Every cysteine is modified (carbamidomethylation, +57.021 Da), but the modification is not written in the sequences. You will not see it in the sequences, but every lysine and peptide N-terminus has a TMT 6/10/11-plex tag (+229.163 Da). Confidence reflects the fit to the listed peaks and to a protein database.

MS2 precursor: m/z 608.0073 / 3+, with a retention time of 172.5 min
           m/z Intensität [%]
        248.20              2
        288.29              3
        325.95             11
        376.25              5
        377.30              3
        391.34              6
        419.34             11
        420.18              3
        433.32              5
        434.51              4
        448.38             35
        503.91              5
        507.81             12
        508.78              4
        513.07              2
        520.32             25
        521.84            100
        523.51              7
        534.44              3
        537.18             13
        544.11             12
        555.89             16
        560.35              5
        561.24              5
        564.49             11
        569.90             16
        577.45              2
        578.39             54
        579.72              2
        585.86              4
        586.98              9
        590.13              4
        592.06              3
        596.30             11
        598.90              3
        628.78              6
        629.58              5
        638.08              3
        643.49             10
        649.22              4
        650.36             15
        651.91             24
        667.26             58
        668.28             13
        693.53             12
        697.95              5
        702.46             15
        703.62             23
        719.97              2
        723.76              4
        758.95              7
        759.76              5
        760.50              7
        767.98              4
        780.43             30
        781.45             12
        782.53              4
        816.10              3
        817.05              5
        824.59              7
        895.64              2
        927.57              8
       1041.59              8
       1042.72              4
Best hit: HAVLMNFLFTMLR (0.99)
Molecular formula: C82[13C]4H137N20[15N]O18S2
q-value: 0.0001
Order not fixed by the main ion series: H1-V3
Fragment assignments: 288.29 y2+; 419.34 y3+; 520.32 y4+; 667.26 y5+; 780.43 y6+; 927.57 y7+; 1041.59 y8+; 586.98 y9++; 537.18 b3+; 650.36 b4+; 325.95 b4++; 895.64 b6+; 448.38 b6++; 578.39 b8++; 651.91 b9++; 702.46 b10++; 767.98 b11++; 824.59 b12++; 668.28 y5+ 13C

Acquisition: Organism of origin: Homo sapiens. Sample conditions: material: cells; health: high grade serous ovarian cancer; extract: acetyl-lysine peptide enrichment (acetylome); multiplexed conditions: cell line pairs (platinum-sensitive and resistant), carboplatin 8 h, 24 h or vehicle, plus bridge channel. The proteins were cleaved with trypsin. Measured on Orbitrap Fusion (CID). Low-resolution MS/MS; allow 0.5 m/z on fragment masses.